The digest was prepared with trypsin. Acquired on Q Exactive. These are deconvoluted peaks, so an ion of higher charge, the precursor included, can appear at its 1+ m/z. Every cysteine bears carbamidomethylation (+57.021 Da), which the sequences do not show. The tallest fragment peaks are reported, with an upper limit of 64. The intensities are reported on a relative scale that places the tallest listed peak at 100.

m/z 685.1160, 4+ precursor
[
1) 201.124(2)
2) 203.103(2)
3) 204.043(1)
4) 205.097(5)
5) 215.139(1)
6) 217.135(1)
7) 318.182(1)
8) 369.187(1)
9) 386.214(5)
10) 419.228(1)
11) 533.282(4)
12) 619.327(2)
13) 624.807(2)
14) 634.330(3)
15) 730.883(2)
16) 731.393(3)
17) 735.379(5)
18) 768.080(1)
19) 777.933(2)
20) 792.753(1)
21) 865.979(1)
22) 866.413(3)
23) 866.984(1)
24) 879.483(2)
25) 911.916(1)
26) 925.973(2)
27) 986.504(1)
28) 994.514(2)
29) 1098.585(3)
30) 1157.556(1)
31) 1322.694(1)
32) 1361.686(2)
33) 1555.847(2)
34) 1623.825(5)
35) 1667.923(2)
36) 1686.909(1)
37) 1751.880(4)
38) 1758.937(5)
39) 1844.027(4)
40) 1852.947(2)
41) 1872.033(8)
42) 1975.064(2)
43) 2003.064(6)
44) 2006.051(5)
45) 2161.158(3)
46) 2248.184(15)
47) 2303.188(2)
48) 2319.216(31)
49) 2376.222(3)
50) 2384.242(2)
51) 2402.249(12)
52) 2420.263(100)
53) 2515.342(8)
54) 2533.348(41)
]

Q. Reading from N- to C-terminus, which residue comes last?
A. Arginine [R].

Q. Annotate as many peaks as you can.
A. 203.103 = int. TT; 205.097 = b2; 215.139 = int. IT; 318.182 = b3; 369.187 = y3-NH3; 386.214 = y3; 419.228 = b4; 533.282 = y4; 634.330 = y5; 731.393 = y12-NH3²⁺; 735.379 = y6; 866.413 = y7; 994.514 = y17-NH3²⁺; 1322.694 = y11; 1758.937 = b16; 1844.027 = a17; 1872.033 = b17; 1975.064 = a18; 2003.064 = b18; 2161.158 = y18; 2248.184 = y19; 2319.216 = y20; 2402.249 = y21-H2O; 2420.263 = y21; 2515.342 = y22-H2O; 2533.348 = y22

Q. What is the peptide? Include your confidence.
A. GFITASRPQMIGRPFVLMTTFPNR
Estimated confidence: 99%

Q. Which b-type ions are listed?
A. b2, b3, b4, b16, b17 and b18.

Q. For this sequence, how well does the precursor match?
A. Theory gives m/z 685.1162; the error is then -0.3 ppm.